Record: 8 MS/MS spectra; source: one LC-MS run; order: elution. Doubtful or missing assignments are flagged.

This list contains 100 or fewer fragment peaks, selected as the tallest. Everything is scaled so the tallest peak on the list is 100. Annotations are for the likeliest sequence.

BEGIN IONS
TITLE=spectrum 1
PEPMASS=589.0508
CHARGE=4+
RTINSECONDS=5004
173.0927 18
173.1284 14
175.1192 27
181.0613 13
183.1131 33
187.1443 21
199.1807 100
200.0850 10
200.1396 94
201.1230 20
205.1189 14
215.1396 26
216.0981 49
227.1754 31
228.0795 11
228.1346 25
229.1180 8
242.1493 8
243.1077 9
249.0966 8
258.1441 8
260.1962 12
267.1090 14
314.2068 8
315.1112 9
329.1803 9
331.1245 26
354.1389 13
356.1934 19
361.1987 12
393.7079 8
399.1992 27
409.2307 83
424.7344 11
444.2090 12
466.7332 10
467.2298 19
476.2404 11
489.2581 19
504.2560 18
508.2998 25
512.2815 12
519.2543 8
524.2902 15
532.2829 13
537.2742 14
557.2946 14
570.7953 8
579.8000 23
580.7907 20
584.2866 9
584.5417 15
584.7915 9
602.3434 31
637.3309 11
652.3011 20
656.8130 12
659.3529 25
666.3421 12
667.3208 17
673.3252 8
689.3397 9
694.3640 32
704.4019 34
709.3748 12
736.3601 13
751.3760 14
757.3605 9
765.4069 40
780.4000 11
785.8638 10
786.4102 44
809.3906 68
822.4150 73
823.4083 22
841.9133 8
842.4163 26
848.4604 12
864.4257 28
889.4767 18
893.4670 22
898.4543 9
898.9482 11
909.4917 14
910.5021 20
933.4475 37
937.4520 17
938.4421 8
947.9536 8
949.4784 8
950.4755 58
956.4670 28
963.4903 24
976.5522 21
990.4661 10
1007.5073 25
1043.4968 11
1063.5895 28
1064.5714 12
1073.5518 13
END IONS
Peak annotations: 175.1192 -> y1, 409.2307 -> y3, 205.1189 -> y3^2, 508.2998 -> y4, 694.3640 -> y6, 809.3906 -> y7, 937.4520 -> y8, 785.8638 -> y13^2, 842.4163 -> y14^2, 898.9482 -> y15^2, 956.4670 -> y16^2, 227.1754 -> b2, 314.2068 -> b3, 557.2946 -> b5, 947.9536 -> y16-NH3^2, 199.1807 -> a2, 584.5417 -> precursor-H2O^4, 584.7915 -> precursor-NH3^4, 329.1803 -> internal-ISQ, 331.1245 -> internal-SQD, 444.2090 -> internal-ISQD
Peptide: LISQDILKEN[Deamidated]NFQDGEVPHR
ID confidence: 45%
Alternatives: LISQDILKENN[Deamidated]FQDGEVPHR - 40%; LISQDILKENNFQ[Deamidated]DGEVPHR - 5%
Same sequence; the site is what is uncertain.
Species: Saccharomyces cerevisiae

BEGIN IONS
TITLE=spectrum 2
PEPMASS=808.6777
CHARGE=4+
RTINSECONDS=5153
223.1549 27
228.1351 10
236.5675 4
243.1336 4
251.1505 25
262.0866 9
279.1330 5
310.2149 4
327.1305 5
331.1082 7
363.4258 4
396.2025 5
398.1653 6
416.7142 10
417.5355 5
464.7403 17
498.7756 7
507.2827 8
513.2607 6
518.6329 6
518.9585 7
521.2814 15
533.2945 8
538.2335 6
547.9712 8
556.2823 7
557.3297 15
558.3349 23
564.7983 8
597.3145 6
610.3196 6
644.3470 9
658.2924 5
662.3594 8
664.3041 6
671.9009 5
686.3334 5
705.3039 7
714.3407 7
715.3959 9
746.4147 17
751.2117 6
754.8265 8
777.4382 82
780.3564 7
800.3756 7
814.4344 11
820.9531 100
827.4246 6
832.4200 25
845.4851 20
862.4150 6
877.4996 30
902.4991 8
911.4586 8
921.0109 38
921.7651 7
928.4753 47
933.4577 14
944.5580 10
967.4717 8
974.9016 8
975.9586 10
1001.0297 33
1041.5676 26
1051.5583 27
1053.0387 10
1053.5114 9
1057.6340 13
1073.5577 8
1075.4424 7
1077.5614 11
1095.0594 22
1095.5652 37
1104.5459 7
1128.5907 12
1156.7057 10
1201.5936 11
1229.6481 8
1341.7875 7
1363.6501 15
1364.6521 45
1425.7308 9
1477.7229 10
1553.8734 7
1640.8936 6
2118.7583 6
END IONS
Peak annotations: 533.2945 -> y5, 746.4147 -> y7, 845.4851 -> y8, 944.5580 -> y9, 1057.6340 -> y10, 1156.7057 -> y11, 1341.7875 -> y13, 1553.8734 -> y15, 777.4382 -> y15^2, 518.6329 -> y15^3, 1640.8936 -> y16, 820.9531 -> y16^2, 877.4996 -> y17^2, 921.0109 -> y18^2, 1001.0297 -> y19^2, 1051.5583 -> y20^2, 1095.0594 -> y21^2, 814.4344 -> b7, 928.4753 -> b8, 464.7403 -> b8^2, 1041.5676 -> b9, 521.2814 -> b9^2, 1128.5907 -> b10, 564.7983 -> b10^2, 1229.6481 -> b11, 310.2149 -> b3-H2O, 911.4586 -> b8-NH3, 556.2823 -> b10-NH3^2, 686.3334 -> b12-H2O^2, 228.1351 -> internal-NI, 262.0866 -> internal-TC[Carbamidomethyl], 398.1653 -> internal-PDGQ, 610.3196 -> internal-PDGQVL, 1095.5652 -> y21^2+i
Peptide: LTLKDDQNISTC[Carbamidomethyl]SLSPDGQVLVVGRPSTTK isolated at M+2
ID confidence: 99%
Alternatives: nothing close
Theoretical neutral mass: 3228.6660 Da | Backbone bonds with an ion: 16 of 29 | Species: Saccharomyces cerevisiae

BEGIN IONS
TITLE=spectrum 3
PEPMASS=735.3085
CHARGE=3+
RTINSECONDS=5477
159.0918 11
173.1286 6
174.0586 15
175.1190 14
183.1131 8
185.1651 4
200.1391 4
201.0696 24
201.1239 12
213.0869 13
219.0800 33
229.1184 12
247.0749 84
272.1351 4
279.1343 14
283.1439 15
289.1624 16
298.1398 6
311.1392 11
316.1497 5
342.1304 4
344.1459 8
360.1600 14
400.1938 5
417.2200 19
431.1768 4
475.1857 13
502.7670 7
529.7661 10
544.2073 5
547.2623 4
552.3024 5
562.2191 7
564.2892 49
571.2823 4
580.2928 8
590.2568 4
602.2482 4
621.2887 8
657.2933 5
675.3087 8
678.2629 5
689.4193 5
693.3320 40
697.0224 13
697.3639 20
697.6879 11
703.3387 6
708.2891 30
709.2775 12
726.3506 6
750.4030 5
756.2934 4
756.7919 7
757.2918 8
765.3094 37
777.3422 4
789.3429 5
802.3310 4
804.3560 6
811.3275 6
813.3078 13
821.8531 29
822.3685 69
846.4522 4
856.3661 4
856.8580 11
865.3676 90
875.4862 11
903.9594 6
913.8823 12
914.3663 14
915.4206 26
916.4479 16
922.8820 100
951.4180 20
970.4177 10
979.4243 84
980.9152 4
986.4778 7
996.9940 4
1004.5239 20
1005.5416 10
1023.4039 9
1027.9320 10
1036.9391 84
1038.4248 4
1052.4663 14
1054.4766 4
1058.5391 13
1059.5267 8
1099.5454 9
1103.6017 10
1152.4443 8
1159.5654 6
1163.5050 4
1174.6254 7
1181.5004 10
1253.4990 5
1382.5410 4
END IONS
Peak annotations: 175.1190 -> y1, 289.1624 -> y2, 417.2200 -> y3, 564.2892 -> y4, 693.3320 -> y5, 822.3685 -> y6, 951.4180 -> y7, 1052.4663 -> y8, 1181.5004 -> y9, 708.2891 -> y11^2, 765.3094 -> y12^2, 821.8531 -> y13^2, 865.3676 -> y14^2, 922.8820 -> y15^2, 979.4243 -> y16^2, 1036.9391 -> y17^2, 247.0749 -> b2, 360.1600 -> b3, 475.1857 -> b4, 562.2191 -> b5, 675.3087 -> b6, 789.3429 -> b7, 1023.4039 -> b9, 1152.4443 -> b10, 1253.4990 -> b11, 1382.5410 -> b12, 272.1351 -> y2-NH3, 400.1938 -> y3-NH3, 547.2623 -> y4-NH3, 1163.5050 -> y9-H2O, 756.7919 -> y12-NH3^2, 856.3661 -> y14-H2O^2, 856.8580 -> y14-NH3^2, 913.8823 -> y15-H2O^2, 914.3663 -> y15-NH3^2, 970.4177 -> y16-H2O^2, 1027.9320 -> y17-H2O^2, 544.2073 -> b5-H2O, 657.2933 -> b6-H2O, 219.0800 -> a2, 173.1286 -> internal-SI-CO, 183.1131 -> internal-SI-H2O, 201.1239 -> internal-SI, 229.1184 -> internal-DL, 298.1398 -> internal-LDS-H2O, 316.1497 -> internal-LDS, 344.1459 -> internal-DLD, 431.1768 -> internal-DLDS, 757.2918 -> y12-NH3^2+i
Peptide: MDLDSINPDETEEEFQNR with a sodium ion in place of a proton (+21.982 Da); the site is not settled
ID confidence: 90%
Alternatives: nothing close
Species: Saccharomyces cerevisiae

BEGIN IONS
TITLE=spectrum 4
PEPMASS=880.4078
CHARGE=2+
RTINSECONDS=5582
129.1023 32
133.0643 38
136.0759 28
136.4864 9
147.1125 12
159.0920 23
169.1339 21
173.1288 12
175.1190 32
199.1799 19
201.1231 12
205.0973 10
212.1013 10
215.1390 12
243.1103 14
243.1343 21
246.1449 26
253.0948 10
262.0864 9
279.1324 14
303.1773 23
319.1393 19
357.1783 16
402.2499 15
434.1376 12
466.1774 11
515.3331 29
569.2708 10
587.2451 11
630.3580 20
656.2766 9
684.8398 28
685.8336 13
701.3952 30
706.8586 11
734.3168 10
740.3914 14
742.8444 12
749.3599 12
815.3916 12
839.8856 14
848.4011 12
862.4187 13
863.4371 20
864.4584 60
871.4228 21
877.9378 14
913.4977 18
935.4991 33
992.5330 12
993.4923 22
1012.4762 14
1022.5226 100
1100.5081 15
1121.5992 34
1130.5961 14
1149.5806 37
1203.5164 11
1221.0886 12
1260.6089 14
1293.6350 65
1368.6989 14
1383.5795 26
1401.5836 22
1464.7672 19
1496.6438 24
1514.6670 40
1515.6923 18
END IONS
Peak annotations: 175.1190 -> y1, 303.1773 -> y2, 402.2499 -> y3, 515.3331 -> y4, 630.3580 -> y5, 701.3952 -> y6, 864.4584 -> y7, 935.4991 -> y8, 1022.5226 -> y9, 1121.5992 -> y10, 1293.6350 -> y12, 205.0973 -> b2, 319.1393 -> b3, 466.1774 -> b4, 434.1376 -> internal-NM[Oxidation]GD, 136.0759 -> Y immonium
Peptide: GFNM[Oxidation]GDVSAYADLVQR isolated at M+1
ID confidence: 99%
Alternatives: nothing close
Theoretical neutral mass: 1757.8043 Da | Backbone bonds with an ion: 13 of 15 | Species: Saccharomyces cerevisiae

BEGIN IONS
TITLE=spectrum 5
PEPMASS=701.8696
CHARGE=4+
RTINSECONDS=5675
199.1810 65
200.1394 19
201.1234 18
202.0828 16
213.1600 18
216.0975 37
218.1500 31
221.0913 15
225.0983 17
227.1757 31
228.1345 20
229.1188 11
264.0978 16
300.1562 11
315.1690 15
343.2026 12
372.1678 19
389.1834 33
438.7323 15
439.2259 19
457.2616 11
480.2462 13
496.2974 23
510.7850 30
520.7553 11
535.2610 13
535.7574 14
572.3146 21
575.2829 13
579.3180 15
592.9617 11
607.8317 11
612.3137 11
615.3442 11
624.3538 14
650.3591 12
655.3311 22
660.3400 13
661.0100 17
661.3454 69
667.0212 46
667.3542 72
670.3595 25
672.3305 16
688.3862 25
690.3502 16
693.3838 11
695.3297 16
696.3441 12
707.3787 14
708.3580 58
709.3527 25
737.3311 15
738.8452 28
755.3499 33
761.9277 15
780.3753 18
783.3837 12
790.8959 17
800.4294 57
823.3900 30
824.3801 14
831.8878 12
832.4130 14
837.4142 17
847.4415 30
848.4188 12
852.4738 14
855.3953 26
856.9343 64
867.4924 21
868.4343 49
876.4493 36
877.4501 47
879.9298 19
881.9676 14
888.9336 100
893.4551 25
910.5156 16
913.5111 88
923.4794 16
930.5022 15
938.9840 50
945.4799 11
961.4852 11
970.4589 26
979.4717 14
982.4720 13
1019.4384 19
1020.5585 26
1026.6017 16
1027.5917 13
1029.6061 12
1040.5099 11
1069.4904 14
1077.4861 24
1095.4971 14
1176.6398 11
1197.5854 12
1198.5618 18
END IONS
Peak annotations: 218.1500 -> y2, 480.2462 -> y4, 579.3180 -> y5, 708.3580 -> y6, 855.3953 -> y7, 783.3837 -> y13^2, 888.9336 -> y15^2, 592.9617 -> y15^3, 945.4799 -> y16^2, 572.3146 -> b5, 343.2026 -> b6^2, 800.4294 -> b7, 913.5111 -> b8, 457.2616 -> b8^2, 1026.6017 -> b9, 761.9277 -> b13^2, 910.5156 -> b16^2, 200.1394 -> y2-H2O, 201.1234 -> y2-NH3, 315.1690 -> y3-H2O, 690.3502 -> y6-H2O, 831.8878 -> y14-NH3^2, 856.9343 -> y15-CH4SO^2, 879.9298 -> y15-H2O^2, 688.3862 -> b12-H2O^2
Peptide: KPFAQIDLLPNREPLSQM[Oxidation]EVFDAK isolated at M+2
ID confidence: 99%
Alternatives: nothing close
Theoretical neutral mass: 2801.4422 Da | Backbone bonds with an ion: 13 of 23 | Species: Saccharomyces cerevisiae

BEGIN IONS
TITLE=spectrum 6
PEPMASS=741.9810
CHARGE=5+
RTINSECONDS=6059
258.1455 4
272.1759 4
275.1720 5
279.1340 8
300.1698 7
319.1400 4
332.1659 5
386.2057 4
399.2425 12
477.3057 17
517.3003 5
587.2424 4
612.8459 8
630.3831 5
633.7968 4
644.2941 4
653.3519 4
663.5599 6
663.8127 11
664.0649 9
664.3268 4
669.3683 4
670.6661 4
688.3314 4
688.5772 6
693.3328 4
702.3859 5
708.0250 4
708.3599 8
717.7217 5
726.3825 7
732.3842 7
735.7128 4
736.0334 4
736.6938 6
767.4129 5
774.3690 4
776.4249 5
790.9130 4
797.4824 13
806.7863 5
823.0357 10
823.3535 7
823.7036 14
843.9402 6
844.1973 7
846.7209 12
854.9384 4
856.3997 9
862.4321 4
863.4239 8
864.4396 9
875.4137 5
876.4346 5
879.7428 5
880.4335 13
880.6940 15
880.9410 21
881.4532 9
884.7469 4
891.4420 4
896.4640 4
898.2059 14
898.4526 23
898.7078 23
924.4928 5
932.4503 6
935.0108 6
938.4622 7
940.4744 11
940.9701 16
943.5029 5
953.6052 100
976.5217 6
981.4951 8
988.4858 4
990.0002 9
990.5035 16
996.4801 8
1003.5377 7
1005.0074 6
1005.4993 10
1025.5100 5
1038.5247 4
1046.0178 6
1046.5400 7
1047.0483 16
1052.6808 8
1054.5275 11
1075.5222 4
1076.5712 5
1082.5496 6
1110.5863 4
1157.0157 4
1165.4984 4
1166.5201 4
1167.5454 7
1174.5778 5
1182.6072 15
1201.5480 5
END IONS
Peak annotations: 275.1720 -> y2, 517.3003 -> y4, 630.3831 -> y5, 953.6052 -> y8, 477.3057 -> y8^2, 1052.6808 -> y9, 935.0108 -> y16^2, 1003.5377 -> y17^2, 669.3683 -> y17^3, 702.3859 -> y18^3, 1110.5863 -> y19^2, 806.7863 -> y21^3, 332.1659 -> b3, 693.3328 -> b12^2, 884.7469 -> b23^3, 1025.5100 -> b27^3, 258.1455 -> y2-NH3, 386.2057 -> y3-H2O, 1167.5454 -> b21-H2O^2
Peptide: IAM[Oxidation]FC[Carbamidomethyl]HVGPEQVVN[Deamidated]VHDVNSTYHVPLLLLEQK isolated at M+2
ID confidence: 80%
Alternatives: another sequence or form - 20%

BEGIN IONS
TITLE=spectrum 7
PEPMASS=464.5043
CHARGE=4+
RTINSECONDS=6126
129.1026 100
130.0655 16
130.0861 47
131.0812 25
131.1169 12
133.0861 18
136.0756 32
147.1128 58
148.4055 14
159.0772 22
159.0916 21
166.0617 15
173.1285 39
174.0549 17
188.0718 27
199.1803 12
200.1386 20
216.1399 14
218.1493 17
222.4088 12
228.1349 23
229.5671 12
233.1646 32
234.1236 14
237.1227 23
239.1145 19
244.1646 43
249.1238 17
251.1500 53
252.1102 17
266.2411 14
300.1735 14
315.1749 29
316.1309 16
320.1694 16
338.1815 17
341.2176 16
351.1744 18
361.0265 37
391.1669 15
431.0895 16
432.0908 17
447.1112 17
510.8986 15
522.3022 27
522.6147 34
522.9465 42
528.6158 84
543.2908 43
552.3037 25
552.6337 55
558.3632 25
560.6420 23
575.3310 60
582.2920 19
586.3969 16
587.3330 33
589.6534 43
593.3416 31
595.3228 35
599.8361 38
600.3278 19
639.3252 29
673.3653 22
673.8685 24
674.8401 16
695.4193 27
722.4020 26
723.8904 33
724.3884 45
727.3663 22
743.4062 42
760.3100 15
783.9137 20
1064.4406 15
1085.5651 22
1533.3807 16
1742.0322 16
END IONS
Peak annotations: 147.1128 -> y1, 218.1493 -> y2, 558.3632 -> y5, 695.4193 -> y6, 1085.5651 -> y9, 543.2908 -> y9^2, 599.8361 -> y10^2, 673.3653 -> y11^2, 723.8904 -> y12^2, 528.6158 -> y13^3, 595.3228 -> y15^3, 159.0772 -> b2, 129.1026 -> y1-H2O, 130.0861 -> y1-NH3, 200.1386 -> y2-H2O, 783.9137 -> y13-NH3^2, 639.3252 -> b6-H2O, 320.1694 -> b6-H2O^2, 131.0812 -> a2, 244.1646 -> a3, 338.1815 -> internal-SLH, 341.2176 -> internal-LNL, 159.0916 -> W immonium, 673.8685 -> y11^2+i, 724.3884 -> y12^2+i
Peptide: ASLHTFLTW[Dioxidation]AHLNLAK
ID confidence: 85%
Alternatives: another sequence or form - 15%
Theoretical neutral mass: 1853.9788 Da | Precursor mass error: +5.0 ppm | Backbone bonds with an ion: 11 of 15 | Species: Saccharomyces cerevisiae

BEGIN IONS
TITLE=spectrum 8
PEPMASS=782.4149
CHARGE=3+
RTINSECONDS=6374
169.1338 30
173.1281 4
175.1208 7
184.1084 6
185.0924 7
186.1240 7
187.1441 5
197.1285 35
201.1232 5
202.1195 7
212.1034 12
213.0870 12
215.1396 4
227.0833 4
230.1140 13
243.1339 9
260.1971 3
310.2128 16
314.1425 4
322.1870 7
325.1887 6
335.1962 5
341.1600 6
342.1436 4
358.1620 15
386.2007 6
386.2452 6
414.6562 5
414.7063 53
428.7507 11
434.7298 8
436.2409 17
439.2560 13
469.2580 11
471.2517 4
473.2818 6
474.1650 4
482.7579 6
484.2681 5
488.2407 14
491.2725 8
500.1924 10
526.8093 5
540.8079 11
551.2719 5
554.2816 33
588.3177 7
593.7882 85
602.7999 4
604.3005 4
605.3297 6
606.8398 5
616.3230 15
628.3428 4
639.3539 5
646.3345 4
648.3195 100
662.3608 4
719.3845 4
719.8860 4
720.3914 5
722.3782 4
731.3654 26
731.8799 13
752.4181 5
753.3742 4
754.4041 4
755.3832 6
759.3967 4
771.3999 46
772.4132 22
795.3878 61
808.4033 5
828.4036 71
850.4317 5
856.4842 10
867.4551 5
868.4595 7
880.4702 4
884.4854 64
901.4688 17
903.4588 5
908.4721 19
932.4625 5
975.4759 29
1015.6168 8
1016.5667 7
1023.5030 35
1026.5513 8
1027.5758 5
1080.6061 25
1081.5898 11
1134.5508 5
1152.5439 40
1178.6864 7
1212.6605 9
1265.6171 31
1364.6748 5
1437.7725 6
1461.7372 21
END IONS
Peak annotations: 335.1962 -> y3, 436.2409 -> y4, 551.2719 -> y5, 648.3195 -> y6, 795.3878 -> y7, 908.4721 -> y8, 1023.5030 -> y9, 1152.5439 -> y10, 1265.6171 -> y11, 1461.7372 -> y13, 201.1232 -> b2, 386.2452 -> b3, 771.3999 -> b7, 386.2007 -> b7^2, 884.4854 -> b8, 491.2725 -> b9^2, 1080.6061 -> b10, 540.8079 -> b10^2, 1437.7725 -> b13, 719.3845 -> b13^2, 722.3782 -> y13-H2O^2, 639.3539 -> b6-NH3, 867.4551 -> b8-NH3, 482.7579 -> b9-NH3^2, 173.1281 -> a2, 856.4842 -> a8, 169.1338 -> internal-PV-CO, 185.0924 -> internal-PD-CO, 197.1285 -> internal-PV, 213.0870 -> internal-PD, 215.1396 -> internal-LE-CO, 243.1339 -> internal-LE, 310.2128 -> internal-IPV, 358.1620 -> internal-LED, 439.2560 -> internal-PVLE, 554.2816 -> internal-PVLED, 719.8860 -> b13^2+i, 720.3914 -> b13^2+2i
Peptide: LSK[Carbamidomethyl]VGNDIPVLEDLFPDTSTK
ID confidence: 65%
Alternatives: LSKVGND[Carbamidomethyl]IPVLEDLFPDTSTK - 5%; another sequence or form - 30%
Same sequence; the site is what is uncertain.

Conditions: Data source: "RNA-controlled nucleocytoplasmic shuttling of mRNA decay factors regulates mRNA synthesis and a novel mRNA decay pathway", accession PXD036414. The sample was prepared from Saccharomyces cerevisiae. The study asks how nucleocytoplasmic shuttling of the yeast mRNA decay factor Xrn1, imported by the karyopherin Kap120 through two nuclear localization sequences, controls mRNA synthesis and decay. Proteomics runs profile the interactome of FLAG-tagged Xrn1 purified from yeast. Sample details: treatment: anti-FLAG pull-down (bait Xrn1-FLAG); extract: SDS-PAGE in-gel tryptic digest. Digestion of the proteins employed trypsin. Mass spectrometer Q Exactive, fragmentation HCD.